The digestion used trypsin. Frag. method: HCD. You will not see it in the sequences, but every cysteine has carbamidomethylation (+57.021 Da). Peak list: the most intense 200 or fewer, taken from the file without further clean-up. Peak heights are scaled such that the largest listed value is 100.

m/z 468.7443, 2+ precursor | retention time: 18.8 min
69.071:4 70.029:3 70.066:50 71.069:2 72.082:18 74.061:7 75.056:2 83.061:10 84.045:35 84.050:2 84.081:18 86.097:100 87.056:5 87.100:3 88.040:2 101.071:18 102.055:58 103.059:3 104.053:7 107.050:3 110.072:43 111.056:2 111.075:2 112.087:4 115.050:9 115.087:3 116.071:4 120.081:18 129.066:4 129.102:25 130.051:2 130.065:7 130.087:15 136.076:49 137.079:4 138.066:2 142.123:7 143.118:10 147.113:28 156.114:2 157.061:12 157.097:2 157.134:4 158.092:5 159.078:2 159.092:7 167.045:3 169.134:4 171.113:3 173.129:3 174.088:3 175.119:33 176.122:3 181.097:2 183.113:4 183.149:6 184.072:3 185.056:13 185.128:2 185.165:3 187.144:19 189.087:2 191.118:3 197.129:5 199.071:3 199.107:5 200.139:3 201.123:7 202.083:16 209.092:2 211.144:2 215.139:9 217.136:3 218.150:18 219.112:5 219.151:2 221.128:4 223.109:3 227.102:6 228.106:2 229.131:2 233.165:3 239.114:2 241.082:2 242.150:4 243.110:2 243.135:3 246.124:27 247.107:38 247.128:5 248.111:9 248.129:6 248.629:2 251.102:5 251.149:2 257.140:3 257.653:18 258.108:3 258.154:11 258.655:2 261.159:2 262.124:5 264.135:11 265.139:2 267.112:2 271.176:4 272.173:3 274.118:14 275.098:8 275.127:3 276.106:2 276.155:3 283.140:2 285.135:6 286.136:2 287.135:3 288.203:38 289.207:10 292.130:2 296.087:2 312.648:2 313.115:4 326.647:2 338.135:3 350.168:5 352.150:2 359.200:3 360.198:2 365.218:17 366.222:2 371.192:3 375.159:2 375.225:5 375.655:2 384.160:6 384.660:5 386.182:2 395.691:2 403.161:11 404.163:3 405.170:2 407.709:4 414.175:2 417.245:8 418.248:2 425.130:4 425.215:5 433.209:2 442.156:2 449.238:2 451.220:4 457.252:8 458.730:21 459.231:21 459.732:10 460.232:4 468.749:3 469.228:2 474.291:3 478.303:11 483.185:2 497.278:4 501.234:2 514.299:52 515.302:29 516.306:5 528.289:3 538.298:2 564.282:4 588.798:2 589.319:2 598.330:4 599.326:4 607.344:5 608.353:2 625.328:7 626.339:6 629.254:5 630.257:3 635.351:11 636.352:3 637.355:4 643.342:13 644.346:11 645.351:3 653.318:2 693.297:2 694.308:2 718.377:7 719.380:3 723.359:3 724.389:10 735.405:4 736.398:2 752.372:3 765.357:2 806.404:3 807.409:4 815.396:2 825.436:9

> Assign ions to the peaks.
147.113 -> y1 | 218.150 -> y2 | 365.218 -> y3 | 478.303 -> y4 | 607.344 -> y5 | 735.405 -> y6 | 202.083 -> b2 | 129.102 -> y1-H2O | 130.087 -> y1-NH3 | 200.139 -> y2-H2O | 201.123 -> y2-NH3 | 718.377 -> y6-NH3 | 359.200 -> y6-H2O 2+ | 184.072 -> b2-H2O | 185.056 -> b2-NH3 | 313.115 -> b3-NH3 | 442.156 -> b4-NH3 | 174.088 -> a2 | 371.192 -> internal-QEL | 84.045 -> Imm-E-H2O | 84.081 -> Imm-K-NH3 | 86.097 -> Imm-L/I | 87.056 -> Imm-N | 101.071 -> Imm-Q | 102.055 -> Imm-E | 120.081 -> Imm-F | 87.100 -> Imm-L/I isotope | 103.059 -> Imm-E isotope | 219.151 -> y2 isotope | 366.222 -> y3 isotope | 608.353 -> y5 isotope | 719.380 -> y6-NH3 isotope

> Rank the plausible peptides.
SNQELFAK (confidence 0.99)
Looks chimeric with: QYEPEIR [z=2] - 175.119 -> y1 | 288.203 -> y2 | 292.130 -> b2 | 417.245 -> y3 | 514.299 -> y4 | 643.342 -> y5 | 806.404 -> y6